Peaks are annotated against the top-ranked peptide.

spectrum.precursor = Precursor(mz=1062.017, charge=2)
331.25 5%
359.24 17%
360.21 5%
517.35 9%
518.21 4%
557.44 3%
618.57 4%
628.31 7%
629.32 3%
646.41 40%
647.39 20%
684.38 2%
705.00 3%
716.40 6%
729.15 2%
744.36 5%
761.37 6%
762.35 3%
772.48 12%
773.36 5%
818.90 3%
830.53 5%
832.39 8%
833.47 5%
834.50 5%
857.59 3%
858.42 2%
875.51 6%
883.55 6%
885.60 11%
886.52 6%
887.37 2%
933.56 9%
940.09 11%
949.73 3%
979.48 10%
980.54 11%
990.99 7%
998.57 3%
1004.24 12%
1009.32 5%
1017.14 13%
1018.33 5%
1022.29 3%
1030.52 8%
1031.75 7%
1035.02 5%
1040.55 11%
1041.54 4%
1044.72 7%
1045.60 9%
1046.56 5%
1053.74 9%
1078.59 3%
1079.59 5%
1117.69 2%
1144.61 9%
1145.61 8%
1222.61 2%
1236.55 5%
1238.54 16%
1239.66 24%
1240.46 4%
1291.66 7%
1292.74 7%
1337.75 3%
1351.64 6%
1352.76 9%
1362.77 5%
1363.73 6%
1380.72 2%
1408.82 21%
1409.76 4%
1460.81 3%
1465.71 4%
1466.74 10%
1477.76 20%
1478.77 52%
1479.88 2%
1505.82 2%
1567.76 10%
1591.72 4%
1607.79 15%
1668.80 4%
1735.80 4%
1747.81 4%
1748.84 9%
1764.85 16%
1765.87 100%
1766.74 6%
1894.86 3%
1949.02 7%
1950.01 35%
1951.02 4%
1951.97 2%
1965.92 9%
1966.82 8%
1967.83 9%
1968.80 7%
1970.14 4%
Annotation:
mz,ion
517.35,y4+
646.41,y5+
761.37,y6+
832.39,y7+
979.48,y8+
1078.59,y9+
1238.54,y10+
1351.64,y11+
1465.71,y12+
834.50,y14++
1764.85,y15+
359.24,b1+
557.44,b3+
772.48,b5+
885.60,b6+
1045.60,b7+
1144.61,b8+
1291.66,b9+
1362.77,b10+
1477.76,b11+
1949.02,b15+
628.31,y5-H2O+
1747.81,y15-NH3+
1460.81,b11-NH3+
331.25,a1+
857.59,a6+
360.21,b1+ 13C
518.21,y4+ 13C
647.39,y5+ 13C
762.35,y6+ 13C
773.36,b5+ 13C
833.47,y7+ 13C
886.52,b6+ 13C
1046.56,b7+ 13C
1145.61,b8+ 13C
What it could be:
- [TMT6plex]-EPTTNIC[Carbamidomethyl]VFADEQVDR (0.99)
Molecular formula: C87[13C]4H144N23[15N]O32S
Bonds covered: 13 of 15
Neutral mass: 2122.019 Da
Order not shown by the fragments: Q13-D15

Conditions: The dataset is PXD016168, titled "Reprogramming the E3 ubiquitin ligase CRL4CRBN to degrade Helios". Organism of origin: Homo sapiens. Experimental condition: run type: fraction series; strain: Jurkat; material: cells; health: T-cell acute lymphoblastic leukemia cell line; time: 4 hours; tmt channels: vehicle (DMSO) x3, ALV1 1 µM, ALV2 1 µM; fraction: 22. Digestion protease: trypsin. Measured on Orbitrap Fusion Lumos (CID). Fragment tolerance: 0.5 m/z.